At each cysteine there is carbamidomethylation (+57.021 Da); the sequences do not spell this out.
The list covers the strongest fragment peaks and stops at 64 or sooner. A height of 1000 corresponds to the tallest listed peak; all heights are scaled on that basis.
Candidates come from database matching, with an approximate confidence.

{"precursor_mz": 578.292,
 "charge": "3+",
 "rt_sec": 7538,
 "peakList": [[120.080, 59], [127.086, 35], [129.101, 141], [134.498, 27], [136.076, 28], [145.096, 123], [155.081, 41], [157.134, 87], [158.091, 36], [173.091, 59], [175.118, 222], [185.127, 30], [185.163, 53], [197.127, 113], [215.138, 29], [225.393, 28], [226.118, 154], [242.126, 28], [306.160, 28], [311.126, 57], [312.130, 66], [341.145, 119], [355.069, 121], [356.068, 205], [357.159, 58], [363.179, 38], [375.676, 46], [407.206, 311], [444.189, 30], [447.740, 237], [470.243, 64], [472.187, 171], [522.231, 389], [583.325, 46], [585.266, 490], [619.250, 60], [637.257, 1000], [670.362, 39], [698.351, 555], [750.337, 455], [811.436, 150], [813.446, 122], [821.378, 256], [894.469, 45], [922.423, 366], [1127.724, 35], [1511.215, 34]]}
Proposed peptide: DPQMLLITAIDDTMR
Confidence in the match: 99%
Mods: none | Calculated mass: 1731.8535 Da | Bonds covered: 12 of 14 | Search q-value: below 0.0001 | Source protein: Uncharacterized protein YmgD (ymgD, P0AB46) | Location: 90-104 | Organism: Escherichia coli | Observed mass: 1731.854 Da | Residues the ladder does not order: D1-Q3
Fragment ions: int TA-CO 145.096; int TA-H2O 155.081; int AI-CO 157.134; y1-NH3 158.091; int TA 173.091; y1 175.118; int AI 185.127; int IT-H2O 197.127; int IT 215.138; int PQ 226.118; y2 306.160; b3 341.145; int PQM 357.159; y6++ 375.676; y3 407.206; a4 444.189; int PQML 470.243; b4 472.187; y4 522.231; int PQMLL 583.325; b5 585.266; y5-H2O 619.250; y5 637.257; a6 670.362; b6 698.351; y6 750.337; b7 811.436; y7 821.378; b8-H2O 894.469; y8 922.423

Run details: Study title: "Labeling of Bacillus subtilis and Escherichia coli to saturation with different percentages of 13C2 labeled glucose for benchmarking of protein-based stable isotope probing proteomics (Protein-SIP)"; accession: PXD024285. The study covers Escherichia coli and Bacillus subtilis subsp. subtilis 6051-HGW. Benchmark for protein-based stable isotope probing: Escherichia coli and Bacillus subtilis pure cultures were grown to saturation labeling with glucose in which 0 to 10% was replaced by single-carbon labeled 13C2 glucose (eight levels, triplicate cultures). Proteomes were measured to test algorithms estimating 13C content of peptides. The sample: strain: K12; material: cells; medium: M9 minimal medium with glucose; treatment: glucose-2-13C labeling; dose: 0% 13C2 glucose (natural abundance). Proteolytic enzyme: trypsin. Recorded with HCD fragmentation (instrument: Q Exactive Plus).